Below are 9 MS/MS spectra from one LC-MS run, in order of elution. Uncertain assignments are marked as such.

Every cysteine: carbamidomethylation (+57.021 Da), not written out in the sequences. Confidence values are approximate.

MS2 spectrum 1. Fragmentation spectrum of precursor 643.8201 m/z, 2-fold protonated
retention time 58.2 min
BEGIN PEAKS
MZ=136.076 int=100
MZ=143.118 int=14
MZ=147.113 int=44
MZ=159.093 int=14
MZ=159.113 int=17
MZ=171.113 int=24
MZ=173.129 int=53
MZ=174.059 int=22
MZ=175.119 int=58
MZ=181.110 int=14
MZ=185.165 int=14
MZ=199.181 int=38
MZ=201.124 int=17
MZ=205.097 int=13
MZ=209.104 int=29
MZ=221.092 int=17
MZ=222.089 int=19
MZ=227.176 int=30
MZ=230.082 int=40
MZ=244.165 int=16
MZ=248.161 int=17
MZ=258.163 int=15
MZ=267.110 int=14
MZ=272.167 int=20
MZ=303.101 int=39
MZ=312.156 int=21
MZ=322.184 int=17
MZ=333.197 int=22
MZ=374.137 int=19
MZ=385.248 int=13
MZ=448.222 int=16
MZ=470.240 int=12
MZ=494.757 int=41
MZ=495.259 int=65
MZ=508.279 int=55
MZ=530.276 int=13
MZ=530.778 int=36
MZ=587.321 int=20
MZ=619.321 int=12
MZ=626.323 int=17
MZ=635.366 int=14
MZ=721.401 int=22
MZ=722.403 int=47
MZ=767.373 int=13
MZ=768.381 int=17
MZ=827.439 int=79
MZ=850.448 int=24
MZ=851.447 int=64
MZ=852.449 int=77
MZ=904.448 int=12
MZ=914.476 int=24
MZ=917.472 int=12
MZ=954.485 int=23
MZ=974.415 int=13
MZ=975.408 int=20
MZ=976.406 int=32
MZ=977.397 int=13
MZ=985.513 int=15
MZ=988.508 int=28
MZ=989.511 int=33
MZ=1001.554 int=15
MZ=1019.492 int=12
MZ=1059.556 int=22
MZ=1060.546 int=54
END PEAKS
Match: FGQSVMQPYTK at M+1 - more likely than not
Peak assignments: y1+ +K = 147.113, y2+ +T = 248.161, y4+ +PY = 508.279, y6+ +MQ = 767.373, b2+ +FG = 205.097, Imm-Y = 136.076, y6+ iso1 = 768.381

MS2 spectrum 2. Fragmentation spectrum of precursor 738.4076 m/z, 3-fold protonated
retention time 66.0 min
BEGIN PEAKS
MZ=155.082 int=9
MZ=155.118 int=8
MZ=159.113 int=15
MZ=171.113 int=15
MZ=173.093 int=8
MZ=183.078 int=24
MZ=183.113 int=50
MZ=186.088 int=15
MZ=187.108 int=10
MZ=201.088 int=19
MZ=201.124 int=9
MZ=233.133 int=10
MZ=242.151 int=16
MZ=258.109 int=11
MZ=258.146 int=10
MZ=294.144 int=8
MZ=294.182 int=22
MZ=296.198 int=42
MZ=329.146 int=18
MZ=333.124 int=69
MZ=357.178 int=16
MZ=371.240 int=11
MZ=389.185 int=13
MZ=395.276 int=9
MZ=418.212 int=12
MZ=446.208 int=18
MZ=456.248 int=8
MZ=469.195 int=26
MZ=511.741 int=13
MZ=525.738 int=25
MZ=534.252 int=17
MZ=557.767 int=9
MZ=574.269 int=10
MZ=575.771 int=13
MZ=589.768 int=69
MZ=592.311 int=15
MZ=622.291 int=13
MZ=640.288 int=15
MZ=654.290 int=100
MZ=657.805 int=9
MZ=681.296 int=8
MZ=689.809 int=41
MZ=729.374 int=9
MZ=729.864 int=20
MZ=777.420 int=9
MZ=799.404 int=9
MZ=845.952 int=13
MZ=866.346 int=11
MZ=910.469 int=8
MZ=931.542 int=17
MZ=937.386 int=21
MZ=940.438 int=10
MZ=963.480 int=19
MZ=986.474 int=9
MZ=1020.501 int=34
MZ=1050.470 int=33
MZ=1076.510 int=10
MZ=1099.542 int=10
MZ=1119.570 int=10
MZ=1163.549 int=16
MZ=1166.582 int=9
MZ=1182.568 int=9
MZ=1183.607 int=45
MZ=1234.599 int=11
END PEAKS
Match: (+26.02)-VGIVQHSIAVPTDRPVNEQK - less likely
Peak assignments: y10+ = 1183.607, y10++ = 592.311, y14++ = 777.420, y15++ +H = 845.952, b2+ +(+26.02)-VG = 183.113, b3+ +I = 296.198, b9+ = 931.542, y2-NH3+ = 258.146, y10-NH3+ = 1166.582, a2+ = 155.118

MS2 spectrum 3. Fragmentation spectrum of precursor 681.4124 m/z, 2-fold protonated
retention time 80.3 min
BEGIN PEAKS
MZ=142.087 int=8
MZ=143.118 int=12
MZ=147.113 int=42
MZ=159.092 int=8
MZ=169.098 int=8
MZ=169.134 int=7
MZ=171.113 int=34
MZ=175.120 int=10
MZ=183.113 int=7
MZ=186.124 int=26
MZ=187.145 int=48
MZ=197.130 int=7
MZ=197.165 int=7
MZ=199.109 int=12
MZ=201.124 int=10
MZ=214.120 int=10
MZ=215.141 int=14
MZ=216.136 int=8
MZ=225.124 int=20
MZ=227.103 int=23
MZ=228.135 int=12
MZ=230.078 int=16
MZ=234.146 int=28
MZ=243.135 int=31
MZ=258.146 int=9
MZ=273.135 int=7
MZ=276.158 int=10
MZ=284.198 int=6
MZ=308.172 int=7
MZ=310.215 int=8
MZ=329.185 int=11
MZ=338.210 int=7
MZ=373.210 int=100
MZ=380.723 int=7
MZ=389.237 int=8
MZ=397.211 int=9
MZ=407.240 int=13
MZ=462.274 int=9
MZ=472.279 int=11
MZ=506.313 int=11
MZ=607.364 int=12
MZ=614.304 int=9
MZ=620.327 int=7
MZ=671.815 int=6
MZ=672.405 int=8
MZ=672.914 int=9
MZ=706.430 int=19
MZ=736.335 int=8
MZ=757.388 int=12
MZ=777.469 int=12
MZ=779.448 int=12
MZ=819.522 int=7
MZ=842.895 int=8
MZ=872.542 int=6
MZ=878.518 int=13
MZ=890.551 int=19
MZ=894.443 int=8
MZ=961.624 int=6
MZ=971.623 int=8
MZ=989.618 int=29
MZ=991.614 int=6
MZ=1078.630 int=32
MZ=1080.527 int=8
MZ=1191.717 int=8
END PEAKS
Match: (+42.01)-KLSIVGHLVPEK - highly likely
Peak assignments: y1+ +K = 147.113, y2+ +E = 276.158, y3+ +P = 373.210, y4+ +V = 472.279, y7+ +GHL = 779.448, y8+ +V = 878.518, y10+ +SI = 1078.630, y11+ +L = 1191.717, b1+ +(+42.01)-K = 171.113, b2+ +L = 284.198, b7+ = 777.469, b7++ = 389.237, b8+ +L = 890.551, b9+ +V = 989.618, y2-H2O+ = 258.146, b7-NH3++ = 380.723, b8-H2O+ = 872.542, a1+ = 143.118, a9+ = 961.624, precursor-H2O++ = 672.405, internal-VP-CO = 169.134, internal-LS-H2O = 183.113, internal-VP = 197.130, internal-PE-CO = 199.109, internal-LS = 201.124, internal-PE = 227.103, internal-GHL = 308.172, internal-LVP = 310.215, internal-IVGH = 407.240

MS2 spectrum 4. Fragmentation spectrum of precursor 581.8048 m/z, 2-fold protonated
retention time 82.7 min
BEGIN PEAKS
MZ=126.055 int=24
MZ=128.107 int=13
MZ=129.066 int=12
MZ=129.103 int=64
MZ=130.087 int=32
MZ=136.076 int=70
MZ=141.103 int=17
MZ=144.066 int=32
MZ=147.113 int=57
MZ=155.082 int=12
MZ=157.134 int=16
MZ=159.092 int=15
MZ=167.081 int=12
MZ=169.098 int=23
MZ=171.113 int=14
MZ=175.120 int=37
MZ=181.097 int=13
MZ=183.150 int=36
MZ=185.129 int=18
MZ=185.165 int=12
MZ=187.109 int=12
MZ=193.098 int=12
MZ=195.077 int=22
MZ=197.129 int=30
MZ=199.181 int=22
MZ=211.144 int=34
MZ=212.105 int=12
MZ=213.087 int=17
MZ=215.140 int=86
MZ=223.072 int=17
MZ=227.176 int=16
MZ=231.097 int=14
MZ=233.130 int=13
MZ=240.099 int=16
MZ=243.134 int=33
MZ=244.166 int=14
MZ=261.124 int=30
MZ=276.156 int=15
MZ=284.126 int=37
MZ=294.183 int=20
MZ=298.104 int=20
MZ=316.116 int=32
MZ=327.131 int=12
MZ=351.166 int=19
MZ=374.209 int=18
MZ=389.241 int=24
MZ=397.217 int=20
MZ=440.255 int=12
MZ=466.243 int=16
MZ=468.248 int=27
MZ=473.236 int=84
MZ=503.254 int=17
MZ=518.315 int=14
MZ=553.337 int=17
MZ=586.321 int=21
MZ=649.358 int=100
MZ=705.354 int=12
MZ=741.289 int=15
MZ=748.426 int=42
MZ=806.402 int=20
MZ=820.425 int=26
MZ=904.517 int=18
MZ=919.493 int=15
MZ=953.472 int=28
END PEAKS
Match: (+42.01)-ESGVVPYLEK - highly likely
Peak assignments: y1+ +K = 147.113, y2+ +E = 276.156, y3+ +L = 389.241, y5+ +PY = 649.358, y6+ +V = 748.426, y8+ +GV = 904.517, b3+ +(+42.01)-ESG = 316.116, y1-H2O+ = 129.103, y1-NH3+ = 130.087, b3-H2O+ = 298.104, a1+ = 144.066, a2+ = 231.097, internal-PYL = 374.209, internal-PYLE = 503.254, Imm-Y = 136.076

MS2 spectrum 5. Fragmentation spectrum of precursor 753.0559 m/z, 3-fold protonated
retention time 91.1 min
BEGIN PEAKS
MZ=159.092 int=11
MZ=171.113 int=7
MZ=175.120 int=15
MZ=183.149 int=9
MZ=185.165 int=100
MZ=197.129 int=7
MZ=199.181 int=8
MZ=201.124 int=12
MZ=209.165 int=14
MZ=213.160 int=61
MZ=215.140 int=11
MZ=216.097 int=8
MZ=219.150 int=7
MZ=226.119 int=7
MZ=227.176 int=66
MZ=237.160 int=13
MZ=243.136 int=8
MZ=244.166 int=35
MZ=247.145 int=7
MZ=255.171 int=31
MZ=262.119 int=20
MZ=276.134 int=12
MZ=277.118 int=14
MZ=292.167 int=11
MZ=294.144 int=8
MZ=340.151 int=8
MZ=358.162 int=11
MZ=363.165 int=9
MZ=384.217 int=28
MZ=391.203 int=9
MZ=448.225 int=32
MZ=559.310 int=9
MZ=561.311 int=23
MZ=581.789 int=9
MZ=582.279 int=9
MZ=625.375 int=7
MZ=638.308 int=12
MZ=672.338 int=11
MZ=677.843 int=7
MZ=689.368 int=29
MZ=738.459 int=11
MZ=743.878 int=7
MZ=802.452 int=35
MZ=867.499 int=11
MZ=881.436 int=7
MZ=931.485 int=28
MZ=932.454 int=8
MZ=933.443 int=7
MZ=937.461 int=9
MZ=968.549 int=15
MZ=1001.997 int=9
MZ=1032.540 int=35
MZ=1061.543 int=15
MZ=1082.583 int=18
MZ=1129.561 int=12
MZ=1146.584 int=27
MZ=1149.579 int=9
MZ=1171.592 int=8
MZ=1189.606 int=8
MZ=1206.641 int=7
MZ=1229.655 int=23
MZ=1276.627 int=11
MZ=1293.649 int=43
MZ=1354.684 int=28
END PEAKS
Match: (+42.01)-VLELDYKPQVVHENEKQF - less likely
Peak assignments: y2+ +QF = 294.144, y9+ = 1129.561, y11+ +PQ = 1354.684, y11++ = 677.843, y15++ = 937.461, y16++ +E = 1001.997, b2+ +(+42.01)-VL = 255.171, b3+ +E = 384.217, y2-H2O+ = 276.134, y2-NH3+ = 277.118, b2-H2O+ = 237.160, a2+ = 227.176, internal-ELD-H2O = 340.151, internal-ELD = 358.162, internal-PQVVH = 561.311

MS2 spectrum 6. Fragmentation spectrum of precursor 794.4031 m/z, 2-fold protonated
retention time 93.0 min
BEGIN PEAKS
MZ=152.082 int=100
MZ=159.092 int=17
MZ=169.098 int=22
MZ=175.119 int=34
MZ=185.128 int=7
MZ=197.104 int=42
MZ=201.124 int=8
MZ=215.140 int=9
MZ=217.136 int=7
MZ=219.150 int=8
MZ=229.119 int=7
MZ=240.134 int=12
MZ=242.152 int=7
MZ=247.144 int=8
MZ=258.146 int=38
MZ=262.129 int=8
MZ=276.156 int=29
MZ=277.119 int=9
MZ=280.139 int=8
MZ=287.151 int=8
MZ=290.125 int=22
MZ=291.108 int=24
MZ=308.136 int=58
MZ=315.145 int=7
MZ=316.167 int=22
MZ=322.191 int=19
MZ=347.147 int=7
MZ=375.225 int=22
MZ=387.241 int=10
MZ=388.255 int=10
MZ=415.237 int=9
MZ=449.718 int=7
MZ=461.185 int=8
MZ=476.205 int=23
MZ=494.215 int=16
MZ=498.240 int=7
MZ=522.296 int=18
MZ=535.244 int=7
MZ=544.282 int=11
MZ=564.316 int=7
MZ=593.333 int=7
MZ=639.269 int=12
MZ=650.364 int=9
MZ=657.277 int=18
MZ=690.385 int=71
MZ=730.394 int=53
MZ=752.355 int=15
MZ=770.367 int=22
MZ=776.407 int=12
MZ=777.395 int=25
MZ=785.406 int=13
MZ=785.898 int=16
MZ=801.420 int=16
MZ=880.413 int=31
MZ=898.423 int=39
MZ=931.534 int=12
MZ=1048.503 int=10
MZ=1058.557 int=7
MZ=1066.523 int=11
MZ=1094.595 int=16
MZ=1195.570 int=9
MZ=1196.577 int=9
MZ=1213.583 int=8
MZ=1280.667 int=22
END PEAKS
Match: (+42.01)-HQWYLQPAFVEK - more likely than not
Peak assignments: y2+ +EK = 276.156, y3+ +V = 375.225, y4+ +F = 522.296, y5+ +A = 593.333, y6+ +P = 690.385, y8+ +LQ = 931.534, y9+ +Y = 1094.595, y10+ +W = 1280.667, b2+ +(+42.01)-HQ = 308.136, b3+ +W = 494.215, b4+ +Y = 657.277, b5+ +L = 770.367, b6+ +Q = 898.423, b6++ = 449.718, b7++ +P = 498.240, b8+ +A = 1066.523, b9+ +F = 1213.583, y2-H2O+ = 258.146, y7-NH3+ = 801.420, b2-H2O+ = 290.125, b2-NH3+ = 291.108, b3-H2O+ = 476.205, b4-H2O+ = 639.269, b5-H2O+ = 752.355, b6-H2O+ = 880.413, b8-H2O+ = 1048.503, b9-H2O+ = 1195.570, a1+ = 152.082, a2+ = 280.139, precursor-H2O++ = 785.406, precursor-NH3++ = 785.898, internal-PA = 169.098, internal-VE-CO = 201.124, internal-FV-CO = 219.150, internal-VE = 229.119, internal-LQ = 242.152, internal-FV = 247.144, internal-QW-CO = 287.151, internal-QW = 315.145, internal-PAF = 316.167, internal-PAFV = 415.237, internal-PAFVE = 544.282, Imm-W = 159.092, b9-H2O+ iso1 = 1196.577

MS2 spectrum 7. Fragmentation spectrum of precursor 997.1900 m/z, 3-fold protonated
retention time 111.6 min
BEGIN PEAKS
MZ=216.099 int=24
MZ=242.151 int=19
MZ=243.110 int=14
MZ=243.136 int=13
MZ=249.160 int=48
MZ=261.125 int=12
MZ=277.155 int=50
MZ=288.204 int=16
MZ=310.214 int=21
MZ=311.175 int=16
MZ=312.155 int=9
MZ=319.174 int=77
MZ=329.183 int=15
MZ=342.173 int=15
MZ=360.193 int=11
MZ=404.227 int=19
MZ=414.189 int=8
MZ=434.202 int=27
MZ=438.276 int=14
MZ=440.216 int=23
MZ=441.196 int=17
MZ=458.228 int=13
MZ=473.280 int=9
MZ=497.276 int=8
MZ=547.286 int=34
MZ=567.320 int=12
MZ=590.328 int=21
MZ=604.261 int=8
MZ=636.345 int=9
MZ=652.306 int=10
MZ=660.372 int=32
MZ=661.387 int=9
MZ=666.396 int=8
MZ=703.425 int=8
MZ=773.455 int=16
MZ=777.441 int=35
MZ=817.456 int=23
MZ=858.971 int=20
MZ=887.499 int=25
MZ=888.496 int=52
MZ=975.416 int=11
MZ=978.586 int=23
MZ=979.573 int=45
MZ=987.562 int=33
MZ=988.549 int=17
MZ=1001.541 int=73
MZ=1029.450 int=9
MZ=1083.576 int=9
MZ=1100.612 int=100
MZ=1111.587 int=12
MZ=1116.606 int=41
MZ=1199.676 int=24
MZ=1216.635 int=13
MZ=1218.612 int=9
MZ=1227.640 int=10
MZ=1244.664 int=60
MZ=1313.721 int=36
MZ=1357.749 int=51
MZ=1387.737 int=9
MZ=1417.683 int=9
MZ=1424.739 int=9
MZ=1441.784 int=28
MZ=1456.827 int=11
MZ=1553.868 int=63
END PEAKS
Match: QSLEYENQGKGSIIQNVVNNLIIDGSR at M+1 - almost certain
Peak assignments: y3+ +GSR = 319.174, y4+ +D = 434.202, y5+ +I = 547.286, y6+ +I = 660.372, y7+ +L = 773.455, y8+ +N = 887.499, y9+ +N = 1001.541, y10+ +V = 1100.612, y11+ +V = 1199.676, y12+ +N = 1313.721, y13+ +Q = 1441.784, b2+ +QS = 216.099, b3+ +L = 329.183, b4+ +E = 458.228, y10-NH3+ = 1083.576, b3-H2O+ = 311.175, b3-NH3+ = 312.155, b4-H2O+ = 440.216, b4-NH3+ = 441.196, b5-NH3+ = 604.261, b8-NH3+ = 975.416, b12-H2O++ = 652.306, internal-IQ = 242.151, internal-NQ = 243.110, internal-LE = 243.136, y8+ iso1 = 888.496

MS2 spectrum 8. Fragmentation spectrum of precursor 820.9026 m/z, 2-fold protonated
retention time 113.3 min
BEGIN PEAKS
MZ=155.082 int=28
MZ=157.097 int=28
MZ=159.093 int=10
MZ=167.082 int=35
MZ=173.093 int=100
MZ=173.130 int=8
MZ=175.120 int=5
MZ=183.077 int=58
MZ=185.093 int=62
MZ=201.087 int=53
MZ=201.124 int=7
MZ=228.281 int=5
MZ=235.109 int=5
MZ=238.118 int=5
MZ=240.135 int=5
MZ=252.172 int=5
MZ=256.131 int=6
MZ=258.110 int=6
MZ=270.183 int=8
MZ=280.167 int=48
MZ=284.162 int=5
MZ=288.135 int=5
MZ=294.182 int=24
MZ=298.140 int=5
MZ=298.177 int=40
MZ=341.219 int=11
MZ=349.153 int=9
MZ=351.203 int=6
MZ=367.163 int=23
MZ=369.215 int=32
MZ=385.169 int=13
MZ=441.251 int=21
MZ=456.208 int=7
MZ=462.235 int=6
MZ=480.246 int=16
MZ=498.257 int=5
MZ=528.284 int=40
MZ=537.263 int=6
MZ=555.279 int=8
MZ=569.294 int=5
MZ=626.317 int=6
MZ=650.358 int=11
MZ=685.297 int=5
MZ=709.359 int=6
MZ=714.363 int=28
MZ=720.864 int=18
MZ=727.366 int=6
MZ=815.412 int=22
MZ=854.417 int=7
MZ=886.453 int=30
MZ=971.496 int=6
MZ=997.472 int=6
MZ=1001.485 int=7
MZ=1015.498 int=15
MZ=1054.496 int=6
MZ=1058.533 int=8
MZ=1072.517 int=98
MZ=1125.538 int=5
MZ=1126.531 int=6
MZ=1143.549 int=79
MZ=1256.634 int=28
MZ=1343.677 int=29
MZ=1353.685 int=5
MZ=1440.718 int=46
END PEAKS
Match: (+42.01)-SAPSLAGEATWSFFK - highly likely
Peak assignments: y2+ +FK = 294.182, y3+ +F = 441.251, y4+ +S = 528.284, y5+ +W = 714.363, y6+ +T = 815.412, y7+ +A = 886.453, y8+ +E = 1015.498, y9+ +G = 1072.517, y10+ +A = 1143.549, y11+ +L = 1256.634, y12+ +S = 1343.677, y13+ +P = 1440.718, y13++ = 720.864, b2+ +(+42.01)-SA = 201.087, b3+ +P = 298.140, b4+ +S = 385.169, b5+ +L = 498.257, b6+ +A = 569.294, b7+ +G = 626.317, y8-H2O+ = 997.472, y9-H2O+ = 1054.496, y10-H2O+ = 1125.538, y10-NH3+ = 1126.531, b2-H2O+ = 183.077, b4-H2O+ = 367.163, b5-H2O+ = 480.246, a2+ = 173.093, internal-PS-CO = 157.097, internal-PS-H2O = 167.082, internal-SL-CO = 173.130, internal-PS = 185.093, internal-SL = 201.124, internal-SF = 235.109, internal-APS-H2O = 238.118, internal-APS = 256.131, internal-AGE = 258.110, internal-PSL-H2O = 280.167, internal-TW = 288.135, internal-PSL = 298.177, internal-APSL = 369.215, internal-PSLAGE = 555.279, Imm-W = 159.093

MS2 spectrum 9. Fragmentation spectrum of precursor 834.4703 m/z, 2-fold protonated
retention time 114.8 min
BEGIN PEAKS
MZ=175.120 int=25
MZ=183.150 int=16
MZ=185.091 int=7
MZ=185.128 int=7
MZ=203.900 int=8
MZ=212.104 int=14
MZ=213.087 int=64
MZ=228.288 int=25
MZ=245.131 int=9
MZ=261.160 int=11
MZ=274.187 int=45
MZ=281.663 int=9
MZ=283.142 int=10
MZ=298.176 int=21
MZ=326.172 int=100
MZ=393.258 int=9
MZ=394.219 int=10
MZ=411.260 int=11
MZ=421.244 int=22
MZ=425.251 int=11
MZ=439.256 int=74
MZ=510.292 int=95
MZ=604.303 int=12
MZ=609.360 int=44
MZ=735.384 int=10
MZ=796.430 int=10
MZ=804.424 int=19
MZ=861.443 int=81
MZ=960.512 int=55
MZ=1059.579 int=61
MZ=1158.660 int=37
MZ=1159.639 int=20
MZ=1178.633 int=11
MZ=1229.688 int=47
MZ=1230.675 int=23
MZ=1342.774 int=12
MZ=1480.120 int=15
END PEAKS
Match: (+26.02)-EGLIAVVVGTVTNDVR - highly likely
Peak assignments: y1+ +R = 175.120, y2+ +V = 274.187, y5+ +TND = 604.303, y7+ +TV = 804.424, y8+ +G = 861.443, y9+ +V = 960.512, y10+ +V = 1059.579, y11+ +V = 1158.660, y12+ +A = 1229.688, y13+ +I = 1342.774, b2+ +(+26.02)-EG = 213.087, b3+ +L = 326.172, b4+ +I = 439.256, b5+ +A = 510.292, b6+ +V = 609.360, b4-H2O+ = 421.244, a2+ = 185.091, a3+ = 298.176, a4+ = 411.260, internal-IA = 185.128

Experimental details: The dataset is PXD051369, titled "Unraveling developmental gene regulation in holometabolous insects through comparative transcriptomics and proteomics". Organism: Bombyx mori. Conditions of this sample: material: whole animal; time: pupa, day 3 post-pupation; stage: pupa. Proteolysis was carried out with trypsin. For these measurements the instrument was Orbitrap Exploris 480 and fragmentation was done by HCD.